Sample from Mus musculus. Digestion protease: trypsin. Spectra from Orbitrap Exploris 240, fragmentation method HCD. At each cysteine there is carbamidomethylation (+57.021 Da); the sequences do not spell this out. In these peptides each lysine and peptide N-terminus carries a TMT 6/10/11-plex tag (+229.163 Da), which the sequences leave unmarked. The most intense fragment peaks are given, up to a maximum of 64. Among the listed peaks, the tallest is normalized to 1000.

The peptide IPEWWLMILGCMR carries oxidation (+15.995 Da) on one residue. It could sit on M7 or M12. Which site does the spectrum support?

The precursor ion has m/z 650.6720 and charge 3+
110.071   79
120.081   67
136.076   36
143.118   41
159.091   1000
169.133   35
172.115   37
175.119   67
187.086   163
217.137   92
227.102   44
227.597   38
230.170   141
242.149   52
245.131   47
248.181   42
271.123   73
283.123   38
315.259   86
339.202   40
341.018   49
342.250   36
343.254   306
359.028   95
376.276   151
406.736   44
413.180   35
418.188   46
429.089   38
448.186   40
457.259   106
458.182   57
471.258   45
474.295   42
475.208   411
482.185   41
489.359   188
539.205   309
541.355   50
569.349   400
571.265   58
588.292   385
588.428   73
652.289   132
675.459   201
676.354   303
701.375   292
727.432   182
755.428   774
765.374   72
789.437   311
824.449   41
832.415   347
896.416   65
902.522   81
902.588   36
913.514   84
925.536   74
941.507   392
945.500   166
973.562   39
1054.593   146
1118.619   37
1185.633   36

ion(s): y4+ at 539.205, y5+ at 652.289 and y6+ at 765.374 | fits: M12 | does not fit: M7. The modification resides on M12; written in full, IPEWWLMILGCM[+15.9949]R.

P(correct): 99%
Assigned peaks:
175.119 → y1+
482.185 → y3+
539.205 → y4+
652.289 → y5+
765.374 → y6+
896.416 → y7+
343.254 → b1+
569.349 → b3+
755.428 → b4+
941.507 → b5+
1054.593 → b6+
1185.633 → b7+
418.188 → y3-CH4SO+
475.208 → y4-CH4SO+
588.292 → y5-CH4SO+
701.375 → y6-CH4SO+
832.415 → y7-CH4SO+
945.500 → y8-CH4SO+
315.259 → a1+
541.355 → a3+
727.432 → a4+
913.514 → a5+
217.137 → int(LM-CO)
227.102 → int(PE)
245.131 → int(LM)
413.180 → int(PEW)
159.091 → immonium W
230.170 → intact tag
Likely also present: MISDLIASGIQPLQNLSVLK (4+), giving y1+ 376.276, b2+ 474.295, y2+ 489.359, y3+ 588.428, y4+ 675.459, b4+ 676.354, b5+ 789.437, b6+ 902.522, y6+ 902.588, b7+ 973.562